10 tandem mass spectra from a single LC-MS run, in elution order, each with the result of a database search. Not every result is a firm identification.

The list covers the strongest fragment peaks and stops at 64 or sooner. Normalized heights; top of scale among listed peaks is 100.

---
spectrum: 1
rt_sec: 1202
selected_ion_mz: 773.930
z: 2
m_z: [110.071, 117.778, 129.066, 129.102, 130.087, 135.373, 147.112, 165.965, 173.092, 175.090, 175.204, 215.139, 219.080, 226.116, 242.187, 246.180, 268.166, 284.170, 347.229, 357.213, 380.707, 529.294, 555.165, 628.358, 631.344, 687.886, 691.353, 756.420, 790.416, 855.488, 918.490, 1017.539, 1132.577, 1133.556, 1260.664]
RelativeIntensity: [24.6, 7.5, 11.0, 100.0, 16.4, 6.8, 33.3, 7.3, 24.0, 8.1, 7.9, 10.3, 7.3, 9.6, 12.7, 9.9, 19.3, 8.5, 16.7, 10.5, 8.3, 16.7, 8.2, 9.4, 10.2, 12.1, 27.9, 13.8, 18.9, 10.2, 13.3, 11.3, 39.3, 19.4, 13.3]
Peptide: ATLKDVQVGDTATVK with an M+1 precursor
Chance of being right: 0.99
Ions assigned: 129.10 = y(1)-18, 1132.58 = y(11), 147.11 = y(1), 691.35 = y(7), 173.09 = b(2), 268.17 = b(3)-18, 790.42 = y(8), 529.29 = b(5), 347.23 = y(3), 130.09 = y(1)-17, 756.42 = b(7), 918.49 = y(9), 1260.66 = y(12), 242.19 = internal LK, 1017.54 = y(10), 357.21 = internal LKD, 215.14 = internal TL, 855.49 = b(8), 246.18 = y(2), 628.36 = b(6)

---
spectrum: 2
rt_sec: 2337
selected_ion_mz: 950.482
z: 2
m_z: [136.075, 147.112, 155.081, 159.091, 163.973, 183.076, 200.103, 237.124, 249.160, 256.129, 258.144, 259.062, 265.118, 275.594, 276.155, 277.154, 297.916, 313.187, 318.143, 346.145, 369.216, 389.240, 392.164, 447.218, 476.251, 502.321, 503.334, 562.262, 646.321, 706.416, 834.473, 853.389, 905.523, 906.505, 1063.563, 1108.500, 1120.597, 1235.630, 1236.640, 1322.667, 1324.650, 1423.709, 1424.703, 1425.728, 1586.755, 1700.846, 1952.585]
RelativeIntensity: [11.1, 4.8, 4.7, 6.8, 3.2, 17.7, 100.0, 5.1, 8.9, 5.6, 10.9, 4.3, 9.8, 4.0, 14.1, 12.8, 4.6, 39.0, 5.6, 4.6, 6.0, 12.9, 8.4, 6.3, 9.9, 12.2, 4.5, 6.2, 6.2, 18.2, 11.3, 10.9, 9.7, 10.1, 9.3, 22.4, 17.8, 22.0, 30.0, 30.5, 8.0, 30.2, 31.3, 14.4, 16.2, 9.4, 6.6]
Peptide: AQLYTSN[Deamidated]GSAAQGFLIEK with an M+1 precursor
Chance of being right: 0.90
Ions assigned: 200.10 = b(2), 313.19 = b(3), 1424.70 = y(14)+i, 1322.67 = y(13), 1423.71 = y(14), 1236.64 = y(12)+i, 1235.63 = y(12), 706.42 = y(6), 1120.60 = y(11), 183.08 = b(2)-17, 1586.76 = y(15), 276.16 = y(2), 389.24 = y(3), 277.15 = internal LY, 502.32 = y(4), 834.47 = y(7), 136.08 = imm. Y, 258.14 = y(2)-18, 476.25 = b(4), 265.12 = internal YT, 905.52 = y(8), 1063.56 = y(10), 249.16 = internal LY-28, 646.32 = b(6)-18, 237.12 = internal YT-28, 147.11 = y(1)

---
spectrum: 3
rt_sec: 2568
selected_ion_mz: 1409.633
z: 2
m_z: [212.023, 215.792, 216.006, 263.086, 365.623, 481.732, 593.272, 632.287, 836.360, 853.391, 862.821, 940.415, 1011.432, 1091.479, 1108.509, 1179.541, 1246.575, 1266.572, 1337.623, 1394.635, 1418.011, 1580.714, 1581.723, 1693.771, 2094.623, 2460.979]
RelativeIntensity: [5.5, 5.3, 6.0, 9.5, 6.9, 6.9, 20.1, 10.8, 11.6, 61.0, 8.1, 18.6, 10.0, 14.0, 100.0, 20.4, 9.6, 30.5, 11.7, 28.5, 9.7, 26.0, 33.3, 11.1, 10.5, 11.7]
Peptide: MMIANATGC[Carbamidomethyl]SSIWGASAPASPYC[Carbamidomethyl]TNAK with an M+1 precursor
Chance of being right: 0.90
Ions assigned: 1108.51 = y(10), 853.39 = y(7), 1581.72 = y(15)+i, 1266.57 = y(12), 1394.64 = y(14), 1580.71 = y(15), 1179.54 = y(11), 593.27 = y(5), 940.42 = y(8), 1091.48 = y(10)-17, 1337.62 = y(13), 836.36 = y(7)-17, 1693.77 = y(16), 632.29 = b(6), 263.09 = b(2)

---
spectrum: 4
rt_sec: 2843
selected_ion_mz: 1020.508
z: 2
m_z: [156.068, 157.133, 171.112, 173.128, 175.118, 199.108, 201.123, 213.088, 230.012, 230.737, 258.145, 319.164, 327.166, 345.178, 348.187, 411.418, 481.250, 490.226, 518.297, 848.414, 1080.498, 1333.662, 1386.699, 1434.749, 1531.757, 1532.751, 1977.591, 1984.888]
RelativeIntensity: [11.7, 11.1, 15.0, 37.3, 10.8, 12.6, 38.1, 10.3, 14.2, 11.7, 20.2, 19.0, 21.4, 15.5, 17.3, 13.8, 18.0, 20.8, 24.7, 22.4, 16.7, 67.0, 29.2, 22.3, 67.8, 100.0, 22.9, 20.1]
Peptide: TVGSYPTPDFEDIVAVNSK with an M+1 precursor
Chance of being right: 0.90
Ions assigned: 1532.75 = y(14)+i, 1531.76 = y(14), 1333.66 = y(12), 201.12 = b(2), 173.13 = a(2), 518.30 = y(5), 327.17 = b(4)-18, 490.23 = b(5)-18, 258.15 = b(3), 348.19 = y(3), 345.18 = b(4), 171.11 = internal VA, 199.11 = internal PT, 213.09 = internal PD

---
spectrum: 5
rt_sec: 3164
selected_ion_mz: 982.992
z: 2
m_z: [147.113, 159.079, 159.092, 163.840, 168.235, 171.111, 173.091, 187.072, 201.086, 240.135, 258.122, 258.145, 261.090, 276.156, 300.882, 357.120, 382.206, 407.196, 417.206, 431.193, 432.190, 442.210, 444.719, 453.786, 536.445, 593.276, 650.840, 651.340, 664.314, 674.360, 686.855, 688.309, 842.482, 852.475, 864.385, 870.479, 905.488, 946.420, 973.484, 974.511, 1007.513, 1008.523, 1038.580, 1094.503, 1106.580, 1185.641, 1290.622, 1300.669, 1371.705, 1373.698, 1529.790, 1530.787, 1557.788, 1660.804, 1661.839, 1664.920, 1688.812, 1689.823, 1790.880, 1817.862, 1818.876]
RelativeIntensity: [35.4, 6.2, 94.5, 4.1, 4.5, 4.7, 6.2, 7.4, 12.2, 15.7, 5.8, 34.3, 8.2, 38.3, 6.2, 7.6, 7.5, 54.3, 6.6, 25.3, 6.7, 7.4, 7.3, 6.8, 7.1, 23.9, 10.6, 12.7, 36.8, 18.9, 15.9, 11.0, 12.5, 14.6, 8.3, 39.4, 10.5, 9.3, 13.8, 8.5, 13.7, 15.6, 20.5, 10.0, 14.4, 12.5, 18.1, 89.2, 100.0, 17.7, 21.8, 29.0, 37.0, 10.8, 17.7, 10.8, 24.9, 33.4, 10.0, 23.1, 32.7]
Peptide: EAFGLRPVPAFDAWMEK with an M+1 precursor
Chance of being right: 0.99
Ions assigned: 1371.71 = b(13), 159.09 = imm. W, 1300.67 = b(12), 407.20 = y(3), 870.48 = b(8), 276.16 = y(2), 1557.79 = b(14), 664.31 = y(5), 147.11 = y(1), 258.15 = y(2)-18, 1689.82 = b(15)+i, 1818.88 = b(16)+i, 1530.79 = a(14)+i, 431.19 = internal PAFD, 1688.81 = b(15), 593.28 = y(4), 1817.86 = b(16), 1529.79 = a(14), 1038.58 = b(10), 674.36 = b(6), 1290.62 = y(11), 852.48 = b(8)-18, 973.48 = p-18(2+), 651.34 = b(12)(2+)+i, 1185.64 = b(11), 201.09 = b(2), 688.31 = internal PAFDAW, 650.84 = b(12)(2+), 1094.50 = y(9), 261.09 = internal ME, 187.07 = internal DA, 173.09 = a(2), 258.12 = internal AW

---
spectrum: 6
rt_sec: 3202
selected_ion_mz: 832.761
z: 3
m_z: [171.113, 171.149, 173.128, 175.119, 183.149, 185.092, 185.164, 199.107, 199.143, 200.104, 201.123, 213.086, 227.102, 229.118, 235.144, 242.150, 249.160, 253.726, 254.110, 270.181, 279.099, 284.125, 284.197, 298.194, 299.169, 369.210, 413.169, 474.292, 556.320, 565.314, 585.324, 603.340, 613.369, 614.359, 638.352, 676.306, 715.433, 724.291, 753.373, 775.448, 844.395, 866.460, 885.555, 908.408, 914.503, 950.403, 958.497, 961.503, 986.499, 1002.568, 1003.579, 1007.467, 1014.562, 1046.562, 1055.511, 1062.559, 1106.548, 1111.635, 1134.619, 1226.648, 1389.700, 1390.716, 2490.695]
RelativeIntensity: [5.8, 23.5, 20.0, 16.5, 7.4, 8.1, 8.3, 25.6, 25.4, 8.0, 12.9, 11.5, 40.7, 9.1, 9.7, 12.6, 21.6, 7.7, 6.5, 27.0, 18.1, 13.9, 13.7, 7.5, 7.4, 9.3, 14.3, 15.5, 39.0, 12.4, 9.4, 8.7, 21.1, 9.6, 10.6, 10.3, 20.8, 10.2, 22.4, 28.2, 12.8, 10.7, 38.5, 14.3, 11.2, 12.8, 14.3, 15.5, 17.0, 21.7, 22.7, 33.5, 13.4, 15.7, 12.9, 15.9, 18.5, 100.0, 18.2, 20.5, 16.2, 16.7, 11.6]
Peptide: VVALSDSN[Deamidated]GYVYDPEGIQLDIVK with an M+1 precursor
Chance of being right: 0.90
Ions assigned: 1111.64 = y(10), 556.32 = y(10)(2+), 1007.47 = b(10), 270.18 = b(3), 199.14 = b(2), 171.15 = a(2), 715.43 = y(6), 1226.65 = y(11), 1106.55 = b(11), 474.29 = y(4), 284.13 = internal PEG, 284.20 = internal VAL, 844.40 = b(9), 638.35 = internal PEGIQL, 585.32 = b(6), 299.17 = internal GIQ

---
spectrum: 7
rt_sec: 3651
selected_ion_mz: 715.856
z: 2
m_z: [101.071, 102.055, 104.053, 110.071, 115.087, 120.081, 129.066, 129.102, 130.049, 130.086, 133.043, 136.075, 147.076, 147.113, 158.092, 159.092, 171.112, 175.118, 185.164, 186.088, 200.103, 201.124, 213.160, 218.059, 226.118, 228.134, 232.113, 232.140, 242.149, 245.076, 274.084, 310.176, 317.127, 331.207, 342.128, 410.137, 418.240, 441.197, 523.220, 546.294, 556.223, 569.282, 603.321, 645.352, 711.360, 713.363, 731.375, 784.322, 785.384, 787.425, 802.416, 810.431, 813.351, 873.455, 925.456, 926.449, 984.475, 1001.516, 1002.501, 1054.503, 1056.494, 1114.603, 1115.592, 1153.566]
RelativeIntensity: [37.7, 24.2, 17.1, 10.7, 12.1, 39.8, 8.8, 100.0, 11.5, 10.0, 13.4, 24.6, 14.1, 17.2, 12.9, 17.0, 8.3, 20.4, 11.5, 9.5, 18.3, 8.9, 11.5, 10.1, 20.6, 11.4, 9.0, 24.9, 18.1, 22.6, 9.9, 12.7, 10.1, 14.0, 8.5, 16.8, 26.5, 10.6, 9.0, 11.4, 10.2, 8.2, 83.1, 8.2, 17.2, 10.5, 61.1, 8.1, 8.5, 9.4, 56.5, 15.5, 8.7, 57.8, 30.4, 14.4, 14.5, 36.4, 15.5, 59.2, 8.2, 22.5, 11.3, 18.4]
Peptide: GC[Carbamidomethyl]VLQAAQGQSVGR
Chance of being right: 0.90
Ions assigned: 603.32 = y(6), 731.38 = y(7), 873.46 = y(9), 802.42 = y(8), 101.07 = imm. Q, 1001.52 = y(10), 418.24 = y(4), 232.14 = y(2), 1114.60 = y(11), 175.12 = y(1), 984.48 = y(10)-17, 331.21 = y(3), 133.04 = imm. C(cam), 158.09 = y(1)-17, 546.29 = y(5), 713.36 = y(7)-18, 317.13 = b(3), 218.06 = b(2), 785.38 = y(8)-17

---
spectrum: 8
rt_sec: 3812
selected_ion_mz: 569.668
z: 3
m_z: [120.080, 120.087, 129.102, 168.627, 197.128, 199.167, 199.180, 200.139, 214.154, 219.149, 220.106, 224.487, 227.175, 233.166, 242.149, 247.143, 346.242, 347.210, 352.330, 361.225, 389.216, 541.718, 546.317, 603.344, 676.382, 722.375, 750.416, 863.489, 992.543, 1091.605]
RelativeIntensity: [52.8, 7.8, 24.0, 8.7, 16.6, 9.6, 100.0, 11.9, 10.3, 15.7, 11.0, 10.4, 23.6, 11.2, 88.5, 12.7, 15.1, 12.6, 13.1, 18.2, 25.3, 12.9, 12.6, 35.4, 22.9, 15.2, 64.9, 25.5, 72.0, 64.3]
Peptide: IIGALFVEIFGAEAKK with an M+1 precursor
Chance of being right: 0.99
Ions assigned: 199.18 = a(2), 242.15 = internal IGA, 992.54 = y(9), 750.42 = y(7), 1091.61 = y(10), 120.08 = imm. F, 603.34 = y(6), 863.49 = y(8), 389.22 = internal GALF, 129.10 = y(1)-18, 227.18 = b(2), 676.38 = y(12)(2+), 219.15 = internal FV-28, 346.24 = y(3), 247.14 = internal FV, 546.32 = y(5), 200.14 = internal AK

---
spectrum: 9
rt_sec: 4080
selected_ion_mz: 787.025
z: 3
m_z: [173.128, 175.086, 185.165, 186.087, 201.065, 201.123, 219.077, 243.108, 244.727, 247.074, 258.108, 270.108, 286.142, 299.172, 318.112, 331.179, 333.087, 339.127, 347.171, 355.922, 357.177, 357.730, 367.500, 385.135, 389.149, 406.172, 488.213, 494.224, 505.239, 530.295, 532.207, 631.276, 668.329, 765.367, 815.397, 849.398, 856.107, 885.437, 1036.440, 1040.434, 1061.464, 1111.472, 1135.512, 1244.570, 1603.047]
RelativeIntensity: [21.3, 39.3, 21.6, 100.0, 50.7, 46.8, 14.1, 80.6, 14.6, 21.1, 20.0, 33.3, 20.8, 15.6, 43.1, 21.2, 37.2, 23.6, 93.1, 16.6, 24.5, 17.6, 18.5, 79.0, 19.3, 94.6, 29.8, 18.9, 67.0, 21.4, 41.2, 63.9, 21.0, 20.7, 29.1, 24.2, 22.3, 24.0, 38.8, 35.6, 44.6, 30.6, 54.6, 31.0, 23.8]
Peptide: NAGYVPGDDFVLAMDAAASEW[Dioxidation]K
Chance of being right: 0.30
Ions assigned: 186.09 = b(2), 406.17 = b(4), 347.17 = y(2)-18, 243.11 = b(3), 385.14 = internal PGDD, 505.24 = b(5), 631.28 = internal PGDDFV, 1135.51 = b(11), 318.11 = internal AMD, 532.21 = internal PGDDF, 1036.44 = b(10), 1040.43 = y(9), 270.11 = internal PGD, 1111.47 = y(10), 488.21 = b(5)-17, 258.11 = internal DAA, 389.15 = b(4)-17, 494.22 = y(3)

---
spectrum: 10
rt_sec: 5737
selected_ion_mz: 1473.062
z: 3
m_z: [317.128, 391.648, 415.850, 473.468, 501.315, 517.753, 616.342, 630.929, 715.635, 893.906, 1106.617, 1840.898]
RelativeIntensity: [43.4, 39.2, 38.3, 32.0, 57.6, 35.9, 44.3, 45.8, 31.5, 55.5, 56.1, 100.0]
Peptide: FINSDEFAIKGEAELYGFIC[Carbamidomethyl]GVIGGNYDIDTIYIDNVLR with an M+3 precursor
Chance of being right: 0.55
Lower-ranked matches: FIN[Deamidated]SDEFAIKGEAELYGFIC[Carbamidomethyl]GVIGGNYDIDTIYIDNVLR with an M+2 precursor - 0.05
The extra dalton could be deamidation or an isotope peak.
Ions assigned, assuming the first: 1840.90 = y(16), 501.32 = y(4), 1106.62 = y(9), 616.34 = y(5), 317.13 = internal C[Carbamidomethyl]GV

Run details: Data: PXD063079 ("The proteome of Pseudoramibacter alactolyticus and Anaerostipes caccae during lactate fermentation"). The study covers Anaerostipes caccae and Pseudoramibacter alactolyticus. Digestion: trypsin. MS/MS on Q Exactive, fragmentation by HCD.